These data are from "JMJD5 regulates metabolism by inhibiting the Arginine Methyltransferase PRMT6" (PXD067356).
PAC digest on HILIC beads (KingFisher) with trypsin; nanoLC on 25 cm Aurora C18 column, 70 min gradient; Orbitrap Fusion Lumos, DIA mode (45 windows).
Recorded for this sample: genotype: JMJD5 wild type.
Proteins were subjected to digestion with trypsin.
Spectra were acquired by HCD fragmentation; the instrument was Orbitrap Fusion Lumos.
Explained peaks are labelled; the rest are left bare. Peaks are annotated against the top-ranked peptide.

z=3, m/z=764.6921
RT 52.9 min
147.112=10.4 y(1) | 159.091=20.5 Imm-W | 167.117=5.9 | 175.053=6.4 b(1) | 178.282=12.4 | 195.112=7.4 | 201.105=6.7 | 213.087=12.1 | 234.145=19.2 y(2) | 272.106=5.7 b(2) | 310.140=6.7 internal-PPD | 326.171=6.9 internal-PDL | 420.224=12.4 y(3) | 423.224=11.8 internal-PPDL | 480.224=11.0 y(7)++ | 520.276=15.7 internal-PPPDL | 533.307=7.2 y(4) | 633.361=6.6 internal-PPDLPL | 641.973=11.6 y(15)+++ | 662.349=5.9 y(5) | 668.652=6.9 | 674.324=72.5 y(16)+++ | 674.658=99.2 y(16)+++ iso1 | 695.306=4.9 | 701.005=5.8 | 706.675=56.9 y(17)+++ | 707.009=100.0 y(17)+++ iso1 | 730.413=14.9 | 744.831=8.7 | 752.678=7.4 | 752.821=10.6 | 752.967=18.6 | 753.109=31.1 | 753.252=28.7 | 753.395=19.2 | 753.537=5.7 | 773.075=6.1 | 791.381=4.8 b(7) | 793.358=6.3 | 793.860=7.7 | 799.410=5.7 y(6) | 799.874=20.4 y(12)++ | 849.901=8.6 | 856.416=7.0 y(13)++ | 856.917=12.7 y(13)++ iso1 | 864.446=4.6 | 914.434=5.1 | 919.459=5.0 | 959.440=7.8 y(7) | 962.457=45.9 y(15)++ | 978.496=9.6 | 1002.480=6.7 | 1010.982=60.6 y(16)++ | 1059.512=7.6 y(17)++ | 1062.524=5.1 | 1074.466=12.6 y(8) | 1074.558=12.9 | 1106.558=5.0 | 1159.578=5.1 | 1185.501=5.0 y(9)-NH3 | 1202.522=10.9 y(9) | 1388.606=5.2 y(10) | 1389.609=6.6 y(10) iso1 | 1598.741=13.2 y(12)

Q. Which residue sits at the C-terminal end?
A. Lysine, symbol K.

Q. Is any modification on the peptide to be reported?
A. The answer is yes: carbamylation on the N-terminus and carbamidomethylation on C12.

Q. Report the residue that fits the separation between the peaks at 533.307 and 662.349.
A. Gap of 129.042 observed, consistent with residue mass 129.043 for glutamate (E).

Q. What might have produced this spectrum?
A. [Carbamyl]-MPPPDLPLWQDC[Carbamidomethyl]HELWSK, highly likely